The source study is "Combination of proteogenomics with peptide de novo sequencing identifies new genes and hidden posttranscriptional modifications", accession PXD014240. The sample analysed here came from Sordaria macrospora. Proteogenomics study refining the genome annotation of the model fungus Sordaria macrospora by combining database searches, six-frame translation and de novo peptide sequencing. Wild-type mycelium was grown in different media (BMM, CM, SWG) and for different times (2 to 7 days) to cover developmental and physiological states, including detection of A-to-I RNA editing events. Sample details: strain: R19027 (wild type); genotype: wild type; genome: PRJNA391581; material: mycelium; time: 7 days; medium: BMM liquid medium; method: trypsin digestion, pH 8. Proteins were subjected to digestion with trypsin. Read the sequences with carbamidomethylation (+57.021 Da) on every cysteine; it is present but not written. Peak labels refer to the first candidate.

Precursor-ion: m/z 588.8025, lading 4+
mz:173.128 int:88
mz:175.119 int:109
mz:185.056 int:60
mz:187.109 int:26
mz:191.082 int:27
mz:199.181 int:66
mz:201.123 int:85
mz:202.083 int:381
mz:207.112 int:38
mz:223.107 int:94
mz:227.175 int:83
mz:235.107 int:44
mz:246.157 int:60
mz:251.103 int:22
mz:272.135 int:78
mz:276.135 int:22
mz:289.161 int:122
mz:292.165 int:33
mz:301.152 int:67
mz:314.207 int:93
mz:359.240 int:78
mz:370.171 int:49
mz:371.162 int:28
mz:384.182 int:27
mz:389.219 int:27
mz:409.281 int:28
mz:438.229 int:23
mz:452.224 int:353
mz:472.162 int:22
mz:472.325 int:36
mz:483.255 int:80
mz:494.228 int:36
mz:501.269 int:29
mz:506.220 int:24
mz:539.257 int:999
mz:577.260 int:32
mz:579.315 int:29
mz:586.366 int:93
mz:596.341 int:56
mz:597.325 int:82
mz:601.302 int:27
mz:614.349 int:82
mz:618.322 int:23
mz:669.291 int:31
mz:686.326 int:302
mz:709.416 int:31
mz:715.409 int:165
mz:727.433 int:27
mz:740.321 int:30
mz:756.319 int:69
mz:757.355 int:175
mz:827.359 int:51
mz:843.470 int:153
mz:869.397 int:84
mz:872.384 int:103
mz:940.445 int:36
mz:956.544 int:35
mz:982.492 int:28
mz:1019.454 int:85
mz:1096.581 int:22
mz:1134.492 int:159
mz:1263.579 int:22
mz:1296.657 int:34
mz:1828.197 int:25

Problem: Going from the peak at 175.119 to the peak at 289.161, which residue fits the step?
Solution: With a residue mass of 114.043, asparagine (N) matches the gap of 114.042.

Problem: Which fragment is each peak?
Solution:
- 175.119: y1 +R
- 289.161: y2 +N
- 452.224: y3 +Y
- 539.257: y4 +S
- 686.326: y5 +F
- 757.355: y6 +A
- 872.384: y7 +D
- 1019.454: y8 +F
- 1134.492: y9 +D
- 202.083: b2 +SN
- 301.152: b3 +V
- 501.269: b5 +SL
- 614.349: b6 +L
- 727.433: b7 +L
- 272.135: y2-17
- 669.291: y5-17
- 185.056: b2-17
- 370.171: b4-18
- 483.255: b5-18
- 596.341: b6-18
- 597.325: b6-17
- 709.416: b7-18
- 173.128: internal SL-28
- 187.109: internal VS
- 199.181: internal LL-28
- 201.123: internal SL
- 207.112: internal FS-28
- 223.107: internal SY-28
- 227.175: internal LL
- 235.107: internal FS
- 251.103: internal SY
- 292.165: internal YK
- 314.207: internal SLL
- 506.220: internal KDFD

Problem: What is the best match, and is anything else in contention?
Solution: {"SNVSLLLLSYKDFDAFSYNR": "99%"}

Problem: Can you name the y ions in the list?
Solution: y1, y2, y3, y4, y5, y6, y7, y8 and y9.

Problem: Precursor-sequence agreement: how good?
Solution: By calculation the m/z is 588.8022, which means an error of +0.5 ppm.

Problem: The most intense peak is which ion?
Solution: m/z 539.257 is assigned as y4, that is, the last 4 residues (SYNR), charge 1+.